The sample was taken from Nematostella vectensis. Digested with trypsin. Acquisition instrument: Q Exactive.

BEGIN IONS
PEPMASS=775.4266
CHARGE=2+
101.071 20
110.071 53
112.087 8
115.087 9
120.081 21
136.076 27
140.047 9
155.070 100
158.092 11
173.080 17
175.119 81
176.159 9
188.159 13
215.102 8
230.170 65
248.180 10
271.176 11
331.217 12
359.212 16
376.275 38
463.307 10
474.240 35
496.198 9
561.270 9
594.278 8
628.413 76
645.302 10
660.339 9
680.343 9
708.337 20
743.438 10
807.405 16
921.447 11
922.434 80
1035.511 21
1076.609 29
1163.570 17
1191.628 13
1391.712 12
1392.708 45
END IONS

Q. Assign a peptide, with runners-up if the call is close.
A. [TMT6plex]-EDSFVDIQVIR [confident]

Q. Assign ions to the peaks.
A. 101.071 immonium Q; 112.087 immonium R-NH3; 120.081 immonium F; 158.092 y1-NH3+; 175.119 y1+; 215.102 int(VD); 230.170 whole tag; 271.176 y2-NH3+; 331.217 a1+; 359.212 b1+; 474.240 b2+; 561.270 b3+; 628.413 y5+; 680.343 a4+; 708.337 b4+; 743.438 y6+; 807.405 b5+; 922.434 b6+; 1035.511 b7+; 1076.609 y9+; 1163.570 b8+; 1191.628 y10+